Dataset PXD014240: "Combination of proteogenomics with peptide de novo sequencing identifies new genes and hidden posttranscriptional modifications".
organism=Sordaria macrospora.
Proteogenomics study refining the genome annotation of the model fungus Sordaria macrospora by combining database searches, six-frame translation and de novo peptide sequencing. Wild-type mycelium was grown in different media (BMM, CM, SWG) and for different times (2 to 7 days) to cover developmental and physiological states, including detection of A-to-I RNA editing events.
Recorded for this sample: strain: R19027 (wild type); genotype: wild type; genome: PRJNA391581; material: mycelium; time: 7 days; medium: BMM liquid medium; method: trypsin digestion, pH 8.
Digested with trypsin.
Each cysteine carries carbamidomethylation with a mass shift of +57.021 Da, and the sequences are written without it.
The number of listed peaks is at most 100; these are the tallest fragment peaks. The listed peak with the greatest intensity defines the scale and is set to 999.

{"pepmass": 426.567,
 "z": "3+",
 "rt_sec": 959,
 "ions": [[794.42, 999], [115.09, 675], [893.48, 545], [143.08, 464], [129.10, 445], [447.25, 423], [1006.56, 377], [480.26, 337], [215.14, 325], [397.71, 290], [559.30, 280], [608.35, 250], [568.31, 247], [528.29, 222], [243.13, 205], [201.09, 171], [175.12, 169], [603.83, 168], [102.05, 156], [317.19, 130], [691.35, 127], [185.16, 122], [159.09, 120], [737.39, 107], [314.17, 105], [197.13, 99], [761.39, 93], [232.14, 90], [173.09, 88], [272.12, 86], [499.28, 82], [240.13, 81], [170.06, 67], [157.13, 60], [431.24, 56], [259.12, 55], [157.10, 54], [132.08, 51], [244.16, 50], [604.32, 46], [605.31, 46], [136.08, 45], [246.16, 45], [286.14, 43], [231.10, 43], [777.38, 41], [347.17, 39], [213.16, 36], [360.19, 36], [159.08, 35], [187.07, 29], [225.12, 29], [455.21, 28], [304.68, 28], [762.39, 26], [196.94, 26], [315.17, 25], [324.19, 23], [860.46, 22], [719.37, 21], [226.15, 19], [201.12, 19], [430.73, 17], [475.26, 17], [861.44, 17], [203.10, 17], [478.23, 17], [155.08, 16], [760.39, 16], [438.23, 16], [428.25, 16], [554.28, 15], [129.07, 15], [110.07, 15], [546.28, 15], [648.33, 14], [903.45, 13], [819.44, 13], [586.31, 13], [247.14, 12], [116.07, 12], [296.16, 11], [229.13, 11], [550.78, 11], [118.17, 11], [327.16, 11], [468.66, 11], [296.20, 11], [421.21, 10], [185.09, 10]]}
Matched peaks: 102.05 immonium E; 115.09 a2; 129.10 internal VG-28; 136.08 immonium Y; 143.08 b2; 157.10 internal VG; 159.08 internal GE-28; 173.09 internal AE-28; 175.12 y1; 185.16 internal IV-28; 187.07 internal GE; 201.09 internal AE; 213.16 internal IV; 215.14 internal EI-28; 225.12 internal EI-18; 229.13 y2-17; 243.13 internal EI; 246.16 y2; 272.12 b3; 286.14 internal VGE; 296.16 y5-17(2+); 304.68 y5(2+); 314.17 internal AEI; 315.17 internal GEK; 317.19 y3; 360.19 y6-18(2+); 397.71 y7(2+); 438.23 y8-18(2+); 447.25 y8(2+); 478.23 internal GEKY; 480.26 y4; 559.30 y10-18(2+); 568.31 y10(2+); 603.83 y11(2+); 608.35 y5; 737.39 y6; 777.38 y7-17; 794.42 y7; 893.48 y8; 1006.56 y9
Potential peptides:
  AAEIVGEKYAAR - 0.99
Molecular formula: C56H92N16O18
Explained intensity: 80%
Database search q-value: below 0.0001
Species: Sordaria macrospora
Order not shown by the fragments: none